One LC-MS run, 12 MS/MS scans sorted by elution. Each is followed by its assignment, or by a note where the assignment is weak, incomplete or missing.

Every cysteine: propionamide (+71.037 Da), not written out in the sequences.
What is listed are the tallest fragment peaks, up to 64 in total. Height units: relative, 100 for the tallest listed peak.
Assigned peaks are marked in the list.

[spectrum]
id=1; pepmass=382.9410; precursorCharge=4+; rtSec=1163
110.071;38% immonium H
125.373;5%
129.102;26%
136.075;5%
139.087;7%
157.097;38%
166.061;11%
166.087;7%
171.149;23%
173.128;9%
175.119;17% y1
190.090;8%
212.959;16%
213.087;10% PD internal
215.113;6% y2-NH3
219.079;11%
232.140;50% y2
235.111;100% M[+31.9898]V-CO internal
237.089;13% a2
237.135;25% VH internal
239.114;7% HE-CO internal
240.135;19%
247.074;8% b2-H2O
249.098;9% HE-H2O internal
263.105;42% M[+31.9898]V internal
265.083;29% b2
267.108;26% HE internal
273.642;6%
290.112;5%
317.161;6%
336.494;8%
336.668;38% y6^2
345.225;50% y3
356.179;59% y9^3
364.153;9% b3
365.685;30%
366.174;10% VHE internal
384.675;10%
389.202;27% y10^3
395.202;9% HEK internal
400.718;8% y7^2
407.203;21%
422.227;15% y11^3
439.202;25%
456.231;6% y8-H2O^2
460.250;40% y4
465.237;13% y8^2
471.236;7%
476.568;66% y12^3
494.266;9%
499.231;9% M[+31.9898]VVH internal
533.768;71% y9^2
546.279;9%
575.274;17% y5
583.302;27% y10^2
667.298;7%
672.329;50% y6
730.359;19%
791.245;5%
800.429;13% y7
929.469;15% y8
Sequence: TM[+31.9898]VVHEKPDDLGR
Chance of being right: 0.85
Could also be: none of these, probability 0.15
Elemental formula: C63H105N19O23S
Intensity explained: 73%
Backbone bonds with an ion: 12 of 12
Residues whose order the peaks leave open: none

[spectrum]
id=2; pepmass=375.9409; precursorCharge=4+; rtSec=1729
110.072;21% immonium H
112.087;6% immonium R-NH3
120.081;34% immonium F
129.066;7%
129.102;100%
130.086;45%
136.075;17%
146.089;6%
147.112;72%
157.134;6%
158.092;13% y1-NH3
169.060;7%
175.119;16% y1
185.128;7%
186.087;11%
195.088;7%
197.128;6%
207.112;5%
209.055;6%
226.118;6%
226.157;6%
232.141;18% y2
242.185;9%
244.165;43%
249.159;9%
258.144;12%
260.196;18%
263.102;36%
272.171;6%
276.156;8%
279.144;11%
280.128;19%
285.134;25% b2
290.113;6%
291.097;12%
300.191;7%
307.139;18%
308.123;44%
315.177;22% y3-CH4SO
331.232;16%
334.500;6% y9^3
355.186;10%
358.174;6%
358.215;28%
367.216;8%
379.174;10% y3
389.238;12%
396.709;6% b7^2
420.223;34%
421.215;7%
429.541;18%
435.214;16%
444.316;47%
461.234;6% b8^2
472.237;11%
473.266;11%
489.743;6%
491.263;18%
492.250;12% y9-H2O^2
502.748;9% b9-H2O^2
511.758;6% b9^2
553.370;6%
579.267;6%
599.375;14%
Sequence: FHITVGHETVM[+15.9949]GR via the M+1 peak
Chance of being right: 0.99
Could also be: n/a
Elemental formula: C65H102N20O19S
Intensity explained: 20%
Backbone bonds with an ion: 8 of 12
Residues whose order the peaks leave open: F1-H2, I3-T4, V5-H7

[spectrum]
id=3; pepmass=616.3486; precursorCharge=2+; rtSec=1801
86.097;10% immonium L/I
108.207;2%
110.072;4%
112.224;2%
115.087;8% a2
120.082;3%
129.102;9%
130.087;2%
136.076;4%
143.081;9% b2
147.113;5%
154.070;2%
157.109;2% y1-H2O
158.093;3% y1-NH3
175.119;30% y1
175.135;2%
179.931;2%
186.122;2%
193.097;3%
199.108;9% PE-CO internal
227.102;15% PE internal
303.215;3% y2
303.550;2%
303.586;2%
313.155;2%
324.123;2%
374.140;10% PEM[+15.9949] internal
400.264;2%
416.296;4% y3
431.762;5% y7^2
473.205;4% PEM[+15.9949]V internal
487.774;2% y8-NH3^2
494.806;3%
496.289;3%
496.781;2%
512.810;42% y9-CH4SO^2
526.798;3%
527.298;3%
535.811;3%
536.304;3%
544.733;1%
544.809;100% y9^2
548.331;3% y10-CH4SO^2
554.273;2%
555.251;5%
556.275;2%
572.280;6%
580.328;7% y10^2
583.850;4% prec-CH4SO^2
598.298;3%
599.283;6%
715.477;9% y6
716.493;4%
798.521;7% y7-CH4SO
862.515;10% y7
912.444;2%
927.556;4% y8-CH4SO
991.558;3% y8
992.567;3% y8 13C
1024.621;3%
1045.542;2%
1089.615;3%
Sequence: AAPEM[+15.9949]VSLLKR via the M+1 peak
Chance of being right: 0.99
Could also be: n/a
Elemental formula: C53H95N15O16S
Intensity explained: 74%
Backbone bonds with an ion: 8 of 10
Residues whose order the peaks leave open: V6-L8

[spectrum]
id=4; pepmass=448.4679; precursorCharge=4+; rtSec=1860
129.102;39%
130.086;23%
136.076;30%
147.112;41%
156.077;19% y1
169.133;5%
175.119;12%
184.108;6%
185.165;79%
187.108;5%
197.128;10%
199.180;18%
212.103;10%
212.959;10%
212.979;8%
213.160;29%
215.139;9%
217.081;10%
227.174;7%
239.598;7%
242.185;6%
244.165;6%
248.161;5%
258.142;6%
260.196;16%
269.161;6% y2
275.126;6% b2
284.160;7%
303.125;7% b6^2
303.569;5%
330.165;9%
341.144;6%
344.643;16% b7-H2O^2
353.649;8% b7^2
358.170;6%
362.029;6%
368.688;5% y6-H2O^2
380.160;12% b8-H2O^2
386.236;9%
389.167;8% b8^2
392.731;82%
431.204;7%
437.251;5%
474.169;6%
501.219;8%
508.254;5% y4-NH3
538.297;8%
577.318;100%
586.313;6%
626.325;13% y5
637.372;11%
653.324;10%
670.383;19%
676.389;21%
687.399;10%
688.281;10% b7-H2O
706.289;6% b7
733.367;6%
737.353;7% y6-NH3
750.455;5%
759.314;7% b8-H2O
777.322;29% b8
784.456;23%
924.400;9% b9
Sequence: HHSDAGTAFIQTQQLH
Chance of being right: 0.99
Could also be: n/a
Elemental formula: C77H115N25O25
Intensity explained: 18%
Backbone bonds with an ion: 8 of 15
Specificity: one end was not made by the enzyme
Residues whose order the peaks leave open: S3-G6, I10-Q11, T12-Q14

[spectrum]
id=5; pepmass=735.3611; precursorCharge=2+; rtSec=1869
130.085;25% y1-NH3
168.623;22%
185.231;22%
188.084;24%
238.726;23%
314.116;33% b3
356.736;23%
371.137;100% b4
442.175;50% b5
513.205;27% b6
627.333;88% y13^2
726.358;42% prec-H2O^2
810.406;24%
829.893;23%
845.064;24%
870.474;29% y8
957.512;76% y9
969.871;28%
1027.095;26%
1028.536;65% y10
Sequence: [+27.9949]-MGPGAASGGERPNLK
Chance of being right: 0.40
Could also be: none of these, probability 0.60

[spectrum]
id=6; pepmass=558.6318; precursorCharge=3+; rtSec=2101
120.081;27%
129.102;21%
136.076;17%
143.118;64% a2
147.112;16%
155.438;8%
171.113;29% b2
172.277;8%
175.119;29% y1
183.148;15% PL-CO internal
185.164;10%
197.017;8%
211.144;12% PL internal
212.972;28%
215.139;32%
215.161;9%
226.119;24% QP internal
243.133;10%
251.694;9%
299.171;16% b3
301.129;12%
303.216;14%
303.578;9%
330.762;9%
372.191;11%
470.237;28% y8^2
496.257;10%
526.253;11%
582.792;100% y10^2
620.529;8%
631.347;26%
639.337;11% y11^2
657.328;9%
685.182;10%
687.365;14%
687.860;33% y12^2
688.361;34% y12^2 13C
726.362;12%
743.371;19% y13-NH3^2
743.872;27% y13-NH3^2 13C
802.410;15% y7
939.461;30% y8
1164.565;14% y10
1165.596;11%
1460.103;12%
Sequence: GLQPLPQHDSSPLQR via the M+1 peak
Chance of being right: 0.99
Could also be: n/a
Elemental formula: C72H117N23O23
Intensity explained: 57%
Backbone bonds with an ion: 7 of 14
Residues whose order the peaks leave open: G1-L2, P6-Q7, D9-Q14

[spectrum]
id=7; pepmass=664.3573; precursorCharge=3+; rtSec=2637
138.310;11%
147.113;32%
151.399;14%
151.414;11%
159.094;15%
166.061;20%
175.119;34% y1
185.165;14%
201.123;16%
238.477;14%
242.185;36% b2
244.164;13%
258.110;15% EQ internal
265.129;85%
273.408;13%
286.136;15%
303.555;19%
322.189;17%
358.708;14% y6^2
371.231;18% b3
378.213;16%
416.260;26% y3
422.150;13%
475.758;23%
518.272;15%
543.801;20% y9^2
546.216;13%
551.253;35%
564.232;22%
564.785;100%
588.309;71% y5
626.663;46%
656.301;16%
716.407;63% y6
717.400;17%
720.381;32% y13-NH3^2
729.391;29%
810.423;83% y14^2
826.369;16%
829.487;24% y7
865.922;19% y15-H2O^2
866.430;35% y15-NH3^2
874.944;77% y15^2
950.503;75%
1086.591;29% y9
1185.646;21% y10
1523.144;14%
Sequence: LKEYEAAVEQLKGDQIR via the M+1 peak
Chance of being right: 0.99
Could also be: n/a
Elemental formula: C87H144N24O29
Intensity explained: 45%
Backbone bonds with an ion: 9 of 16
Residues whose order the peaks leave open: L1-K2, Y4-A7, E9-Q10, G13-D14, Q15-I16

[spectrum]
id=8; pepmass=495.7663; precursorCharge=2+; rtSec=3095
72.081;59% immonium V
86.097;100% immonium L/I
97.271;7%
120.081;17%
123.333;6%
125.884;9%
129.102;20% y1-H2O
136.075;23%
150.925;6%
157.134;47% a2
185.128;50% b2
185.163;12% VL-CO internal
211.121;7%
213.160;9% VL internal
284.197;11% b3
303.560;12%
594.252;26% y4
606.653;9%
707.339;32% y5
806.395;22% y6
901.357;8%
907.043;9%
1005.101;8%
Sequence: LAVLDW[+31.9898]NK
Chance of being right: 0.40
Could also be: none of these, probability 0.60

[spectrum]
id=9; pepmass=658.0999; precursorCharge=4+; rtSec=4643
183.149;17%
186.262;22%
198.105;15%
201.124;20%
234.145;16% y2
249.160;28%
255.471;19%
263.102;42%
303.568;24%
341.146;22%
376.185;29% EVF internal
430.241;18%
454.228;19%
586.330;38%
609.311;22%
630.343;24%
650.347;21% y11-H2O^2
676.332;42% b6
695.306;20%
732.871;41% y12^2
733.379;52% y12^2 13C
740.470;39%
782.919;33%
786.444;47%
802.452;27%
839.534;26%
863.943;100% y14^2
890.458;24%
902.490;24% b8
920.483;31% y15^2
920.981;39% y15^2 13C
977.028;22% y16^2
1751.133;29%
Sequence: LGDLNYLIYVFPDRPKDEVFSK via the M+1 peak
Chance of being right: 0.60
Could also be: none of these, probability 0.40

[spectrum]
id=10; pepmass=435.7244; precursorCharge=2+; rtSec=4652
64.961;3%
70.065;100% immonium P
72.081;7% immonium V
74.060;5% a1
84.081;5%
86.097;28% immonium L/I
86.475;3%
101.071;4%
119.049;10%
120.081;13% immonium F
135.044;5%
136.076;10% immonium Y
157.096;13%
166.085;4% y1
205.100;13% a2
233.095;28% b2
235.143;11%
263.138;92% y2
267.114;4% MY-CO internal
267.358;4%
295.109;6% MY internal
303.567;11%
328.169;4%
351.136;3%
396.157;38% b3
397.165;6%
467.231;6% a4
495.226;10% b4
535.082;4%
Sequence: TMYVIPF
Chance of being right: 0.95
Could also be: n/a
Elemental formula: C43H63N7O10S
Intensity explained: 81%
Backbone bonds with an ion: 5 of 6
Specificity: one end was not made by the enzyme
Residues whose order the peaks leave open: T1-M2

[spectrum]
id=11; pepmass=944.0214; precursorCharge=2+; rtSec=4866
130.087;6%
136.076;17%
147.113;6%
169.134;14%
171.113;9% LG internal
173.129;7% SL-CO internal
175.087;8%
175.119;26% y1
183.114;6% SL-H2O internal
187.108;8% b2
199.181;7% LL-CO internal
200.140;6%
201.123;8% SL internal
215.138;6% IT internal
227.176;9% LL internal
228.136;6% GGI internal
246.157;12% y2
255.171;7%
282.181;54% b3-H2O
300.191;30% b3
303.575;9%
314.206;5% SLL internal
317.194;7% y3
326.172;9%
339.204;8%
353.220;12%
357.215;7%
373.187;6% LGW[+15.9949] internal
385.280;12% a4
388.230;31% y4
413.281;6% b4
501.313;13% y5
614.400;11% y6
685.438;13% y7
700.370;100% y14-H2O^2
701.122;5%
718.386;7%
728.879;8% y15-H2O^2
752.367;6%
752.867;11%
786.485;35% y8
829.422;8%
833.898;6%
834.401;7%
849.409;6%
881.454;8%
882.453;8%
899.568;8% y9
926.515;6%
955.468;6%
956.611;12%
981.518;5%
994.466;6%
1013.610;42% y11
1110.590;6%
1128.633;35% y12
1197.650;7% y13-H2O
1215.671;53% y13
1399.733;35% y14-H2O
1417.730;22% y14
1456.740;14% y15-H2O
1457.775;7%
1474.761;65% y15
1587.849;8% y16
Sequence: VSLLGW[+15.9949]SDGGITALIAAAR
Chance of being right: 0.90
Could also be: n/a
Elemental formula: C84H139N23O26
Intensity explained: 76%
Backbone bonds with an ion: 16 of 18
Residues whose order the peaks leave open: V1-S2

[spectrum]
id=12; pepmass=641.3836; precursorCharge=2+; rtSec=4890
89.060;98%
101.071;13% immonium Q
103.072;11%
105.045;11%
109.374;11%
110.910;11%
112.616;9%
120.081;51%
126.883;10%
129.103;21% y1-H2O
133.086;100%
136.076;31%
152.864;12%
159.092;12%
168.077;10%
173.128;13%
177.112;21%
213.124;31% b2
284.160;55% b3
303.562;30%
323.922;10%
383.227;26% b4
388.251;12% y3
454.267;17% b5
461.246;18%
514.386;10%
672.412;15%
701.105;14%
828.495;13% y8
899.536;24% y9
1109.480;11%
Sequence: [+27.9949]-LAAVAAINAAIQK
Chance of being right: 0.40
Could also be: none of these, probability 0.60

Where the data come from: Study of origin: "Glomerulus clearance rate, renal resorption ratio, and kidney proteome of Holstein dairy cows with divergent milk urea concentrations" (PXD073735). Organism(s): Bos taurus. Sample details: strain: German Holstein; material: kidney cortex and medulla; medium: total mixed ration, 15% crude protein. The sample was digested using trypsin. Spectrometer: Q Exactive HF.